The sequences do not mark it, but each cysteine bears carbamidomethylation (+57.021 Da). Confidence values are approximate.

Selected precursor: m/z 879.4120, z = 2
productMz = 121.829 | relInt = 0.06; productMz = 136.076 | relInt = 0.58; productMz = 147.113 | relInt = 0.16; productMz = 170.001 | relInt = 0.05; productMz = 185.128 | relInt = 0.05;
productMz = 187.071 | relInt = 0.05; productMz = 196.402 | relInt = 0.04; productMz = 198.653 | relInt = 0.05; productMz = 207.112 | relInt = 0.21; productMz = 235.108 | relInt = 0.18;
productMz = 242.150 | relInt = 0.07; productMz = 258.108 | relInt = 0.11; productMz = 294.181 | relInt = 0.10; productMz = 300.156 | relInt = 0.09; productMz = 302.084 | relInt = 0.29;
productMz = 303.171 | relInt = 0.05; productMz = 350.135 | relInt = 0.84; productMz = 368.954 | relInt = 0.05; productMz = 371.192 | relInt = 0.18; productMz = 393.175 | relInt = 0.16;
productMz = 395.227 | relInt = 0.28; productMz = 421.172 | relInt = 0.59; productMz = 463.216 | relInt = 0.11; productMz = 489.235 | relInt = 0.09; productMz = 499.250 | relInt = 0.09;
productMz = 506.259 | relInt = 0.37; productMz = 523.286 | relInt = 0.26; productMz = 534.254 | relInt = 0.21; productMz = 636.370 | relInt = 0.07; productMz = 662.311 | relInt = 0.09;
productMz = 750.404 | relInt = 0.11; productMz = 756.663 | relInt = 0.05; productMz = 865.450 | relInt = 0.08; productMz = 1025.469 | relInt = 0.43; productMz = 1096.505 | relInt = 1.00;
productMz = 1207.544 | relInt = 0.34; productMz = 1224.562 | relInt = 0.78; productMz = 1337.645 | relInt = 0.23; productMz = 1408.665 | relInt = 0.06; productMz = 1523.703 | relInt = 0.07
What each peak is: 147.113 y(1) +K; 294.181 y(2) +F; 395.227 y(3) +T; 523.286 y(4) +Q; 636.370 y(5) +I; 750.404 y(6) +N; 1025.469 y(8) +CD; 1096.505 y(9) +A; 1224.562 y(10) +Q; 1337.645 y(11) +L; 1523.703 y(13) +DA; 235.108 b(2) +YA; 350.135 b(3) +D; 421.172 b(4) +A; 534.254 b(5) +L; 662.311 b(6) +Q; 506.259 y(4)-NH3; 1207.544 y(10)-NH3; 207.112 a(2); 393.175 a(4); 185.128 int AL; 187.071 int AD; 242.150 int LQ; 258.108 int ADA; 300.156 int DAL; 371.192 int ADAL; 136.076 immonium Y
Match: YADALQACDNIQTFK
Chance of being right: 99%
Modified residues: only the fixed ones
Molecular formula: C76H116N20O26S
Theoretical neutral mass: 1756.8090 Da
Precursor mass error: +0.2 ppm
Share of listed intensity explained: 88%
Bonds covered: 12 of 14
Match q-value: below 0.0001
Species: Liquorilactobacillus hordei
Observed mass: 1756.809 Da
Order not fixed by the main ion series: Y1-A2, C8-D9

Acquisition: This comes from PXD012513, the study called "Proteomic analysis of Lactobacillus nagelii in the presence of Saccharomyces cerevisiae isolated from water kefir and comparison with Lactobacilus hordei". Conditions of this sample: organism: Liquorilactobacillus hordei; strain: TMW 1.1822; material: whole culture cells; treatment: none (single culture); time: 10 hour; medium: water kefir medium. The peptides result from digestion with trypsin. Instrument: Q Exactive HF (fragmentation by HCD).